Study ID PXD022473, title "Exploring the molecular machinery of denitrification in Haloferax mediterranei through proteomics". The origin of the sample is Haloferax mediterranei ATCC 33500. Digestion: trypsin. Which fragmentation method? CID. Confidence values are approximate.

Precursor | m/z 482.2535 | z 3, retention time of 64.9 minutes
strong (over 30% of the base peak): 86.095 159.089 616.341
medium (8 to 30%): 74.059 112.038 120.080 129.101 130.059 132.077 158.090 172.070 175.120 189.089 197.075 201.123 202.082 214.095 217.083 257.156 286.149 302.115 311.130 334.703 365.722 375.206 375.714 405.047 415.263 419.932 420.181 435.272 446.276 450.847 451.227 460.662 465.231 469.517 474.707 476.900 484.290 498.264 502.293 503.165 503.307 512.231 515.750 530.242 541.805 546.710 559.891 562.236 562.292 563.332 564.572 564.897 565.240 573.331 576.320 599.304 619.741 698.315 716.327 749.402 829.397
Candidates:
1. WDIETAINSPK(carb)K 75%
2. WDIETAINSPKK(carb) 15%
Same sequence; the site is what is uncertain.
Protein match: Nitrous-oxide reductase (nosZ, I3R9L6)
Peak assignments, taking the likeliest candidate:
74.059 y1++ +K
415.263 y3 +PK(carb)
502.293 y4 +S
616.341 y5 +N
302.115 b2 +WD
716.327 b6
829.397 b7 +I
129.101 y1-H2O
484.290 y4-H2O
599.304 y5-NH3
698.315 b6-H2O
86.095 immonium L/I
159.089 immonium W